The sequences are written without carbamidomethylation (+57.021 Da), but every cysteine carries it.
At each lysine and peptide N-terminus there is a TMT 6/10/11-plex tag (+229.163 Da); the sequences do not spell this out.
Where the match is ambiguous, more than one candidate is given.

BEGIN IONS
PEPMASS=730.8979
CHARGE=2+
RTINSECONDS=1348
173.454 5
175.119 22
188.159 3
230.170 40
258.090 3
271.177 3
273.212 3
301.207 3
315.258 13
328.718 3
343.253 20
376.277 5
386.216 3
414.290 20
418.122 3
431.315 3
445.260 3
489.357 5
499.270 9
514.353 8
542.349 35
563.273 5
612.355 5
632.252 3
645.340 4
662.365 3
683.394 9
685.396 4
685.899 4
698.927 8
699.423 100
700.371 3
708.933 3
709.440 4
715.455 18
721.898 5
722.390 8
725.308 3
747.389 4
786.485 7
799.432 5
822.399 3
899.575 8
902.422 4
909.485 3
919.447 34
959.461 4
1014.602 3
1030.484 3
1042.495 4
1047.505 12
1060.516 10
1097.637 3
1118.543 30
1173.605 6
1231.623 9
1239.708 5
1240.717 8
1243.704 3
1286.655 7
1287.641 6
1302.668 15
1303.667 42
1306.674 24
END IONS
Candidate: LAQPCCTLIR, probability 0.99
Molecular formula: C59[13C]4H110N17[15N]O17S2
Matched intensity: 45%
Bond coverage: 8 of 9
Order not shown by the fragments: none
Peak assignments: 175.119 -> y1; 662.365 -> y5; 822.399 -> y6; 919.447 -> y7; 1047.505 -> y8; 1118.543 -> y9; 343.253 -> b1; 414.290 -> b2; 542.349 -> b3; 799.432 -> b5; 959.461 -> b6; 1060.516 -> b7; 271.177 -> y2-NH3; 645.340 -> y5-NH3; 902.422 -> y7-NH3; 1030.484 -> y8-NH3; 1042.495 -> b7-H2O; 315.258 -> a1; 514.353 -> a3; 721.898 -> p-H2O^2; 722.390 -> p-NH3^2; 418.122 -> internal-PCC; 632.252 -> internal-PCCTL; 230.170 -> tag ion

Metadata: Source organism: Arabidopsis thaliana. Conditions of this sample: material: seedling. Proteolytic enzyme: trypsin. Spectra were acquired by HCD fragmentation; the instrument was Q Exactive.